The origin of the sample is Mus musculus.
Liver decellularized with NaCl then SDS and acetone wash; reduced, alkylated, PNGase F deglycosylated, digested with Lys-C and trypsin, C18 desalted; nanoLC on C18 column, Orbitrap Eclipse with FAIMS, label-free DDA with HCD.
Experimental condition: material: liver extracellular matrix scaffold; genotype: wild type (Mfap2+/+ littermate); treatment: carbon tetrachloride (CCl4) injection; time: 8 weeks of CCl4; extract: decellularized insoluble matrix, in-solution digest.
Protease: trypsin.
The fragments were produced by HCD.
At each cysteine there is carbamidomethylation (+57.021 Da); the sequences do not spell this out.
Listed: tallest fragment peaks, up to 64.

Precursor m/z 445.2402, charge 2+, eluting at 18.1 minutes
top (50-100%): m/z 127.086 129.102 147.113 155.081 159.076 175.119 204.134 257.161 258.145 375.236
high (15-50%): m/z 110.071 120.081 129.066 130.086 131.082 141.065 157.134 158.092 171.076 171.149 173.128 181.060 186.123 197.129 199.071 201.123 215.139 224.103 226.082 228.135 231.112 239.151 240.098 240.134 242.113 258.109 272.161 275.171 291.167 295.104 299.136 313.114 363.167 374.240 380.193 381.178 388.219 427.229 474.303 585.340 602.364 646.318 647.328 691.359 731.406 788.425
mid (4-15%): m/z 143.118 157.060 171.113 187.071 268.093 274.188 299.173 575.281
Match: TGEQVTVR (prob. 99%)
Mass error: -0.7 ppm
Share of listed intensity explained: 24%
Cleavages seen: 7 of 7
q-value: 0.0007
Neutral mass: 888.466 Da
Residues whose order the peaks leave open: none
Fragment assignments: a2 (131.082); b2-H2O (141.065); y1-NH3 (158.092); b2 (159.076); y1 (175.119); y2-NH3 (257.161); y2 (274.188); y3 (375.236); y4 (474.303); y5-NH3 (585.340); y5 (602.364); y6 (731.406); y7 (788.425)